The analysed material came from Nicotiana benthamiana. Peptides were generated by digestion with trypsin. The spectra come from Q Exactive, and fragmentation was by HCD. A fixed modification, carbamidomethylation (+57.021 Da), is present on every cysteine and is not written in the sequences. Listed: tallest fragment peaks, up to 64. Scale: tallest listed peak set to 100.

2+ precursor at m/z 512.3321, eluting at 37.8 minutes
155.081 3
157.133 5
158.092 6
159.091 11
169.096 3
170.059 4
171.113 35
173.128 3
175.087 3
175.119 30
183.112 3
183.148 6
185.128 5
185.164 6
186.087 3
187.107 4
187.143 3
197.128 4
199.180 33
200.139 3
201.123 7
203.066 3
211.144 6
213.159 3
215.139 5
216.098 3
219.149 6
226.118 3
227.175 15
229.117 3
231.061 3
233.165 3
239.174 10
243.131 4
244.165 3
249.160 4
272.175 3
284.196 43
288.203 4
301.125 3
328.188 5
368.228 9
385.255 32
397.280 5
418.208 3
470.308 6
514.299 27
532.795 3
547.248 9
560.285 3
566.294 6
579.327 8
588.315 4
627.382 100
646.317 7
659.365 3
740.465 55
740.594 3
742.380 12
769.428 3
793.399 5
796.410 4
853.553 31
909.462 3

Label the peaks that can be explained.
y1 +R 175.119
y2 +I 288.203
y3 +P 385.255
y4 +E 514.299
y5 +I 627.382
y6 +I 740.465
y7 +L 853.553
b2 +GI 171.113
b3 +L 284.196
b4 +I 397.280
y1-NH3 158.092
y3-NH3 368.228
int. PI-CO 183.148
int. IL-CO 199.180
int. PI 211.144
int. IE-CO 215.139
int. IL 227.175
int. IE 243.131

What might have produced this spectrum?
- GILIIEPIR [0.99]